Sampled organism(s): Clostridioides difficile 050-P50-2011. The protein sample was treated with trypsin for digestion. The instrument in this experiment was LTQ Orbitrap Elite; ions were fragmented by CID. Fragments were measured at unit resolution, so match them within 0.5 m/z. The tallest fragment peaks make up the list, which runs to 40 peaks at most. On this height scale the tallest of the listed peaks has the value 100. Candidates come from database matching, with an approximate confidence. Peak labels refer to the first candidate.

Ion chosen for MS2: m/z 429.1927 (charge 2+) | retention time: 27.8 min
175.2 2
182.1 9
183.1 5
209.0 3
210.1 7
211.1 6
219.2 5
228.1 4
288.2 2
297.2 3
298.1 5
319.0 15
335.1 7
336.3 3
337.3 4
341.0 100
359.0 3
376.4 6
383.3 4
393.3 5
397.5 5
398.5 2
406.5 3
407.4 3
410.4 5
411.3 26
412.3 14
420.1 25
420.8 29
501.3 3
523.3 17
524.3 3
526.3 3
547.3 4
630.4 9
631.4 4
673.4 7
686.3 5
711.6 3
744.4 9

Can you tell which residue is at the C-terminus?
Lysine [K].

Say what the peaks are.
319.0 is y3 +GDK, 523.3 is y5 +FG, 686.3 is y6 +Y, 335.1 is b3 +NGY, 420.1 is parent-H2O(2+), 524.3 is y5 iso1

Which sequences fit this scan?
NGYFGGDK
How sure: 99%
Other candidates: none close

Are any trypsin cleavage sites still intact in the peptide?
No missed cleavages.

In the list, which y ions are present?
y3, y5 and y6.

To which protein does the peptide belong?
Probable lipid II flippase MurJ (murJ_2, A0AB74R5B1), residues 430 to 437 (other genes whose proteins hold it: 3).

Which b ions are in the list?
b3.